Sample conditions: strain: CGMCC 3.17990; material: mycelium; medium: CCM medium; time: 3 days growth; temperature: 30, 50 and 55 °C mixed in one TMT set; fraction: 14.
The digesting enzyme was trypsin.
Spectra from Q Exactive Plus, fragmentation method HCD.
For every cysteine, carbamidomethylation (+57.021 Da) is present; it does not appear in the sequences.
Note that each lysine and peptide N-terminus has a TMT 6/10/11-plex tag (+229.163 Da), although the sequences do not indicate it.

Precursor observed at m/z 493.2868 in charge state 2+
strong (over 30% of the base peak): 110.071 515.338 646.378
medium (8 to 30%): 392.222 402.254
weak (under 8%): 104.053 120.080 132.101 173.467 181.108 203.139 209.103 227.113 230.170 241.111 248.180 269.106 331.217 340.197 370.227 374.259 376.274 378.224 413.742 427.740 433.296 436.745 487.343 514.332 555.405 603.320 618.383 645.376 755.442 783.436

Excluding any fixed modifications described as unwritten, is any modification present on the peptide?
The answer is no.

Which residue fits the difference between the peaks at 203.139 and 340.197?
Measured gap 137.058 versus residue mass 137.059: a match to histidine (H).

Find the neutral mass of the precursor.
984.559 Da; that is (m/z − 1.00728) times 2.

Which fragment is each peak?
132.101,y1
203.139,y2
340.197,y3
331.217,b1
402.254,b2
515.338,b3
646.378,b4
783.436,b5
392.222,b5^2+
427.740,b6^2+
374.259,a2
487.343,a3
618.383,a4
755.442,a5
181.108,internal HA-CO
209.103,internal HA
241.111,internal MH-CO
269.106,internal MH
104.053,immonium M
110.071,immonium H
230.170,cleaved tag

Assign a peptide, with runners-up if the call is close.
TALMHAL, probability 99%

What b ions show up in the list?
b1, b2, b3, b4, b5 and b6.